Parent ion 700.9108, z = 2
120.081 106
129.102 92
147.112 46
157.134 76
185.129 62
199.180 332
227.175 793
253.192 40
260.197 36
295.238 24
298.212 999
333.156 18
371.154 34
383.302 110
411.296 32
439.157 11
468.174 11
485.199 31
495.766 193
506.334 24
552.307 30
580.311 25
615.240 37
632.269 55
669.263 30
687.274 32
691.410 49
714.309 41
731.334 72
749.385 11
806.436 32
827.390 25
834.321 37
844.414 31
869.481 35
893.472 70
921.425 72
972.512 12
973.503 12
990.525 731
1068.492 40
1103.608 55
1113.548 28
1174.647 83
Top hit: LLALPSDANFVLK (0.99)
Modified residues: none | Share of listed intensity explained: 87% | Backbone bonds with an ion: 9 of 12 | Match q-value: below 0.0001 | Species: Caenorhabditis elegans | Precursor neutral mass: 1399.807 Da | Order not fixed by the main ion series: A8-N9, F10-V11
Labelled peaks: imm. F at 120.08, y1-H2O at 129.10, y1 at 147.11, LA-CO internal at 157.13, LA internal at 185.13, a2 at 199.18, b2 at 227.18, y2 at 260.20, b3 at 298.21, ANF internal at 333.16, PSDA internal at 371.15, a4 at 383.30, b4 at 411.30, PSDAN internal at 485.20, y9++ at 495.77, y4 at 506.33, y10++ at 552.31, PSDANF internal at 632.27, y6 at 691.41, y7 at 806.44, y8 at 893.47, y9-H2O at 972.51, y9-NH3 at 973.50, y9 at 990.53, y10 at 1103.61, y11 at 1174.65

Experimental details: The biological source of the sample is Caenorhabditis elegans. The sample was digested using trypsin. Run on Q Exactive.